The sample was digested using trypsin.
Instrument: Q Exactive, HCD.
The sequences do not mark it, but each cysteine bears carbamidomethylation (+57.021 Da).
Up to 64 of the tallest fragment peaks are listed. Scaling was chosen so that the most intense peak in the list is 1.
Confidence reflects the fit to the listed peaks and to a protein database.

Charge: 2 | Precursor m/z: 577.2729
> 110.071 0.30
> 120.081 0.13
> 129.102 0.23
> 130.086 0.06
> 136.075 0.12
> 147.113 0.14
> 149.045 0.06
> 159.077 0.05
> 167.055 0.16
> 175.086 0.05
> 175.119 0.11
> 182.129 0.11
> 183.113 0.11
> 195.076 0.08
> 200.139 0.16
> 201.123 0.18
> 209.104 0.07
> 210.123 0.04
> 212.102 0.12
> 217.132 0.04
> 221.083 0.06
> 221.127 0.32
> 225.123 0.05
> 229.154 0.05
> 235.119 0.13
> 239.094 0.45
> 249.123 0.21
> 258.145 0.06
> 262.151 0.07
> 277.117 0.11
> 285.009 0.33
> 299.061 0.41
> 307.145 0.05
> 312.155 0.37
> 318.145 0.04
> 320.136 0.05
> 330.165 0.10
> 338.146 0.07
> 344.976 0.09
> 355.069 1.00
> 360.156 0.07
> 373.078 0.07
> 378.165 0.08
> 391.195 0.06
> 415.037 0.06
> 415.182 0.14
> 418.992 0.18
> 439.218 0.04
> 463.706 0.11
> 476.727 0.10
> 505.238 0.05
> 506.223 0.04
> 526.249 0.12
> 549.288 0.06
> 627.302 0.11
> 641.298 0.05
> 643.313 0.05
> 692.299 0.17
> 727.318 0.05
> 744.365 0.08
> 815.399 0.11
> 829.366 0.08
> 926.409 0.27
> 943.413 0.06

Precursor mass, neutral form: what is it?
Take the m/z, subtract 1.00728, multiply what remains by 2, and you get 1152.531 Da.

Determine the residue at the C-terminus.
R, that is, arginine.

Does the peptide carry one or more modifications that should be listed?
No, none to report.

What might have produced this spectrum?
QVPHWDESR (confidence 99%)

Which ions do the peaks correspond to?
110.071 -> imm. H, 175.119 -> y1, 200.139 -> a2, 210.123 -> b2-H2O, 262.151 -> y2, 338.146 -> y5-NH3++, 391.195 -> y3, 415.182 -> y6++, 463.706 -> y7++, 506.223 -> y4, 692.299 -> y5, 829.366 -> y6, 926.409 -> y7

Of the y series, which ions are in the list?
y1, y2, y3, y4, y5, y6 and y7.

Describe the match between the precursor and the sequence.
m/z (calc) = 577.2729; error = 0.0 ppm.